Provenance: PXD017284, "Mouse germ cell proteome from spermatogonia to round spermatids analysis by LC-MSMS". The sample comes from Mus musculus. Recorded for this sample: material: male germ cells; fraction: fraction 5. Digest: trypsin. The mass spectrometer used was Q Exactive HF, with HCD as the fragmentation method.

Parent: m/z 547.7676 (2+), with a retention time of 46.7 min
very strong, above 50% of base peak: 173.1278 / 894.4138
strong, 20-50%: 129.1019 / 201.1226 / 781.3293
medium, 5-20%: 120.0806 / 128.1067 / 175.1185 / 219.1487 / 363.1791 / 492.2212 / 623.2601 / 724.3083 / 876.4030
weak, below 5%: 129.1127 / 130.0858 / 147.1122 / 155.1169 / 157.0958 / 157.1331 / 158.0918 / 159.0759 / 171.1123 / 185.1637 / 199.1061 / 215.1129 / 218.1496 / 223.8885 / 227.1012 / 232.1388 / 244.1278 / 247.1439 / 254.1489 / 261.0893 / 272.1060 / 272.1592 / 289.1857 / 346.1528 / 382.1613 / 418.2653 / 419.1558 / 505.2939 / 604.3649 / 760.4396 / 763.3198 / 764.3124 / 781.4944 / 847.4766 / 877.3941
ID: TVLGTMEMGR - confident
Mods: none; Elemental formula: C44H79N13O15S2; Theoretical neutral mass: 1093.5260 Da; Share of listed intensity explained: 76%; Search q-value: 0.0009; Source protein: Aflatoxin B1 aldehyde reductase member 2 (Akr7a2, Q8CG76); Neutral mass: 1093.521 Da; Order not shown by the fragments: T1-V2
Annotated peaks: {"imm R": 129.1127, "y1-NH3": 158.0918, "internal-GT": 159.0759, "internal-LG": 171.1123, "a2": 173.1278, "y1": 175.1185, "b2": 201.1226, "y2-NH3": 215.1129, "y2": 232.1388, "internal-LGT-H2O": 254.1489, "internal-ME": 261.0893, "internal-LGT": 272.1592, "y3-NH3": 346.1528, "y3": 363.1791, "y7-H2O^2+": 382.1613, "internal-GTME": 419.1558, "y4": 492.2212, "y5": 623.2601, "y6": 724.3083, "y7-H2O": 763.3198, "y7": 781.3293, "y8-H2O": 876.4030, "y8-NH3": 877.3941, "y8": 894.4138}